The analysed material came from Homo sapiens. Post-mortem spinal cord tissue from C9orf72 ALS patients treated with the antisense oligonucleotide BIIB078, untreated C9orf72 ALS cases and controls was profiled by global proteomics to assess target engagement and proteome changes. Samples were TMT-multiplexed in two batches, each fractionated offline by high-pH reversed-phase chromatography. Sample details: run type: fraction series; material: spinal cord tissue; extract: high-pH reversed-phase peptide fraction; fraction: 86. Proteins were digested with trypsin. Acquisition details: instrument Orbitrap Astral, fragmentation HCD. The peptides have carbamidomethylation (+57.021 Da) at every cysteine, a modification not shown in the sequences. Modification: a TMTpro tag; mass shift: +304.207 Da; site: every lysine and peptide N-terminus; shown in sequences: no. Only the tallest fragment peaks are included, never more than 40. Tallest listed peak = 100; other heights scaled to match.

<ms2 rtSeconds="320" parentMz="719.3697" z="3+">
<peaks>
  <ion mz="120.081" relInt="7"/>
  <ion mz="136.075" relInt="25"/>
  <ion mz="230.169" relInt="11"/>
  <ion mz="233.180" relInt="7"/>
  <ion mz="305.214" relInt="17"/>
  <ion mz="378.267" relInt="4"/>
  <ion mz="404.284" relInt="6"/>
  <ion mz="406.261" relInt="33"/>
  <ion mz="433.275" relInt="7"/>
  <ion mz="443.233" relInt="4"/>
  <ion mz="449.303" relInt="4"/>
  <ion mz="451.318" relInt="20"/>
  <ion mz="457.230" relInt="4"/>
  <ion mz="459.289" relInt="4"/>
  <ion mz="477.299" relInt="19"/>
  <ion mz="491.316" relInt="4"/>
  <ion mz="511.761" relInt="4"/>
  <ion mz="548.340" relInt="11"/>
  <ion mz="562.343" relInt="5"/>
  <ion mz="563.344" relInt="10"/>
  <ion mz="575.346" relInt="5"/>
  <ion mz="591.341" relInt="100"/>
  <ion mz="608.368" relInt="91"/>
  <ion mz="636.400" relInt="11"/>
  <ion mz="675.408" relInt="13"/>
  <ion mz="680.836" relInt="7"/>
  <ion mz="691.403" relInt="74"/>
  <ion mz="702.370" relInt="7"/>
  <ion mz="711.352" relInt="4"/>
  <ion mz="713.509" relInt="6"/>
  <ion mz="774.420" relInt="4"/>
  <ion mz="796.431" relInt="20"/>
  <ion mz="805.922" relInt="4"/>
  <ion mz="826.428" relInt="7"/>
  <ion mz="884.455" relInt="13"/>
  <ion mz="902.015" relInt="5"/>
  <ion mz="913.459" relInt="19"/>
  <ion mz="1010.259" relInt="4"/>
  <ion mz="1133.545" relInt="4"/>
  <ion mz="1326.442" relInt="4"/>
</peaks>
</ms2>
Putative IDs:
- VSGYDSYGNICGQK [secure, 99%]
Chemical formula: C81[13C]14H148N20[15N]4O30S | Calculated monoisotopic mass: 2155.0865 Da | Intensity explained: 24% | Cleavages seen: 9 of 13 | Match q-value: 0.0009 | Protein match: Choline transporter-like protein 1 (SLC44A1, Q8WWI5) | Residues: 59-72 | Taxon: Homo sapiens | Observed mass: 2155.087 Da | Cleavage: one end was not made by the enzyme | Stretches of unproven order: Y4-D5, Y7-G8, N9-I10, G12-Q13
Annotated peaks:
136.075 Imm-Y
305.214 cleaved tag
404.284 b1
451.318 y1
491.316 b2
548.340 b3
636.400 y3
796.431 y4
826.428 b5
913.459 b6
1133.545 b8